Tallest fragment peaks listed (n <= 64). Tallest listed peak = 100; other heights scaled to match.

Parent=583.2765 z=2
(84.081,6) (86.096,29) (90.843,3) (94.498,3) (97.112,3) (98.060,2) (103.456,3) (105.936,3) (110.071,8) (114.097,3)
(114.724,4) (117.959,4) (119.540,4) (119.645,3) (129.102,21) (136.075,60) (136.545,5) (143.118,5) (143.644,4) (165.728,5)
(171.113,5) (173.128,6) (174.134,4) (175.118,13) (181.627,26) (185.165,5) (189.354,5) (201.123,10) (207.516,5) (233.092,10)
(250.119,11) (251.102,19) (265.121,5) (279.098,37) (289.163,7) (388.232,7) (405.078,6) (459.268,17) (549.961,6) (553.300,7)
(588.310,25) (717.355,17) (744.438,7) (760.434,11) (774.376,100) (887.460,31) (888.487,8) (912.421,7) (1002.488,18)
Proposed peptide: YDIGEEAVNR
P(correct): 0.99
Mods: none | Calculated monoisotopic mass: 1164.5411 Da | Explained intensity: 64% | Backbone bonds with an ion: 9 of 9 | Order not fixed by the main ion series: none
Assignments:
(84.081,6) [unassigned] (86.096,29) [Imm-L/I] (90.843,3) [unassigned] (94.498,3) [unassigned] (97.112,3) [unassigned] (98.060,2) [unassigned] (103.456,3) [unassigned] (105.936,3) [unassigned] (110.071,8) [unassigned] (114.097,3) [unassigned]
(114.724,4) [unassigned] (117.959,4) [unassigned] (119.540,4) [unassigned] (119.645,3) [unassigned] (129.102,21) [unassigned] (136.075,60) [Imm-Y] (136.545,5) [unassigned] (143.118,5) [int(IG-CO)] (143.644,4) [unassigned] (165.728,5) [unassigned]
(171.113,5) [int(IG)] (173.128,6) [unassigned] (174.134,4) [unassigned] (175.118,13) [y1] (181.627,26) [unassigned] (185.165,5) [unassigned] (189.354,5) [unassigned] (201.123,10) [unassigned] (207.516,5) [unassigned] (233.092,10) [unassigned]
(250.119,11) [unassigned] (251.102,19) [a2] (265.121,5) [unassigned] (279.098,37) [b2] (289.163,7) [y2] (388.232,7) [y3] (405.078,6) [unassigned] (459.268,17) [y4] (549.961,6) [unassigned] (553.300,7) [unassigned]
(588.310,25) [y5] (717.355,17) [y6] (744.438,7) [unassigned] (760.434,11) [unassigned] (774.376,100) [y7] (887.460,31) [y8] (888.487,8) [unassigned] (912.421,7) [unassigned] (1002.488,18) [y9]

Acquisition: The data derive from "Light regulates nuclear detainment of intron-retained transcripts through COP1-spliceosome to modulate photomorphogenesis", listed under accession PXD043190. The sample analysed here came from Arabidopsis thaliana. Recorded for this sample: genotype: DCS3 overexpression (HA tag); treatment: immunoprecipitation bait DCS3 (HA tag). The proteins had been digested by trypsin. Precursors were fragmented using HCD; instrument: Orbitrap Fusion.